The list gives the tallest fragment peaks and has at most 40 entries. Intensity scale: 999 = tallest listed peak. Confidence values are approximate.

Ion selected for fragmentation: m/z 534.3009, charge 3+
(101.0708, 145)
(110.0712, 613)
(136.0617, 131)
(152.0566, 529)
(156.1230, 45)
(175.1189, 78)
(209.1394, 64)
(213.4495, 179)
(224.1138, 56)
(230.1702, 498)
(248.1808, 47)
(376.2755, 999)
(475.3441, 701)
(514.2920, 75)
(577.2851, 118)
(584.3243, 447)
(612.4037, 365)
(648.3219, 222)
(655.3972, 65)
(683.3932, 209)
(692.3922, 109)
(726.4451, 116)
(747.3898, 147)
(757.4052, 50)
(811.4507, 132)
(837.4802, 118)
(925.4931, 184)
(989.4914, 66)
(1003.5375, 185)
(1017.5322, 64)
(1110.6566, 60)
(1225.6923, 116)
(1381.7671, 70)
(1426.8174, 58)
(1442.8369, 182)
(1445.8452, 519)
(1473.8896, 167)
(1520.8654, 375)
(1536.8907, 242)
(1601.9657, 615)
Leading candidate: (+229.16)-M(+15.99)AEAVQNHVK(+229.16), very strong
Modified residues: a TMT 6/10/11-plex tag on the N-terminus, oxidation on M1 and a TMT 6/10/11-plex tag on K10
Formula: C63[13C]8H119N17[15N]2O20S
Monoisotopic mass: 1599.8809 Da
Intensity explained: 55%
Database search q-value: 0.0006
Residues the ladder does not order: M1-E3
What each peak is: 101.07 imm. Q | 110.07 imm. H | 230.17 whole tag | 376.28 y1 | 475.34 y2 | 577.29 b3 | 584.32 b4-CH4SO | 612.40 y3 | 648.32 b4 | 683.39 b5-CH4SO | 726.45 y4 | 747.39 b5 | 811.45 b6-CH4SO | 837.48 y5-NH3 | 925.49 b7-CH4SO | 989.49 b7

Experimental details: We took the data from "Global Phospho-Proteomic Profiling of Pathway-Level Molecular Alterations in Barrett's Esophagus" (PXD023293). This one is from Homo sapiens. Sample conditions: material: esophageal biopsy; multiplexed: Barrett's esophagus, paired adjacent normal and non-Barrett's control biopsies. Digestion was done with trypsin. Tandem mass spectra were obtained on Q Exactive HF-X. Processing: isotope clusters collapsed and converted to charge 1; other peaks left as measured.